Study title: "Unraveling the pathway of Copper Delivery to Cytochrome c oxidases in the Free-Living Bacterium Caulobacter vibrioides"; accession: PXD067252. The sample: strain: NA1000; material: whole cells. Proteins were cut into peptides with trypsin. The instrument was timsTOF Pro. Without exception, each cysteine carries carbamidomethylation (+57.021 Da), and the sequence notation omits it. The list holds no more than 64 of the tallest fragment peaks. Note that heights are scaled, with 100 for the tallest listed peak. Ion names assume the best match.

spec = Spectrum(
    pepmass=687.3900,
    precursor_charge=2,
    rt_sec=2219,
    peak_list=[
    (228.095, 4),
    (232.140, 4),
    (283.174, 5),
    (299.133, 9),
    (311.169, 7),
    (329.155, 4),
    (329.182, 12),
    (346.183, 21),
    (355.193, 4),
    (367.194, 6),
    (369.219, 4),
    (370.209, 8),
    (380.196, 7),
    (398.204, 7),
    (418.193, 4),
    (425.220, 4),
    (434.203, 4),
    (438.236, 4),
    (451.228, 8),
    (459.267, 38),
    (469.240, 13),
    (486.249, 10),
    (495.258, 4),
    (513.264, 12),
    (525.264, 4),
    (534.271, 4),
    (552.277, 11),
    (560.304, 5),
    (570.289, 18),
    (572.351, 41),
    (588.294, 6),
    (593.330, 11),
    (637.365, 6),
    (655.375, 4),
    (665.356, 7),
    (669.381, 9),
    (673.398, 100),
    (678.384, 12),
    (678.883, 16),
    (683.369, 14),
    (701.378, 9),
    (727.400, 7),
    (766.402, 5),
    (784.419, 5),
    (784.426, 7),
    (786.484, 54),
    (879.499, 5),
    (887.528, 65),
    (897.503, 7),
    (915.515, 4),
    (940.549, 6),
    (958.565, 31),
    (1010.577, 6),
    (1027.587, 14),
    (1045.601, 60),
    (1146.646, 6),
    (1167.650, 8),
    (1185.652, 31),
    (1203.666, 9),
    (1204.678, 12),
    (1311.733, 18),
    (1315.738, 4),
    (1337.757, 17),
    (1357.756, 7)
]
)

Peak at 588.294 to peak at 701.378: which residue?
Delta = 113.084; match: leucine or isoleucine (L/I) (residue mass 113.084).

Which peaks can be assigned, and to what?
232.140 (y2+), 346.183 (y3+), 459.267 (y4+), 572.351 (y5+), 673.398 (y6+), 786.484 (y7+), 887.528 (y8+), 958.565 (y9+), 1045.601 (y10+), 1146.646 (y11+), 1203.666 (y12+), 329.182 (b4+), 588.294 (b7+), 701.378 (b8+), 915.515 (b10+), 329.155 (y3-NH3+), 940.549 (y9-H2O+), 1027.587 (y10-H2O+), 1185.652 (y12-H2O+), 593.330 (y12-H2O++), 311.169 (b4-H2O+), 398.204 (b5-H2O+), 469.240 (b6-H2O+), 570.289 (b7-H2O+), 683.369 (b8-H2O+), 784.419 (b9-H2O+), 897.503 (b10-H2O+), 1010.577 (b11-H2O+), 560.304 (a7+), 678.384 (parent-H2O++), 678.883 (parent-NH3++), 1204.678 (y12+ 13C)

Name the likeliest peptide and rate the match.
GLGTSATLTLINGR
Confidence: 0.99
Competing matches: none in contention

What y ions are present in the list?
y2, y3, y4, y5, y6, y7, y8, y9, y10, y11 and y12.

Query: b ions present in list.
b4, b7, b8 and b10.

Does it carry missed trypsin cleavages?
No site was missed.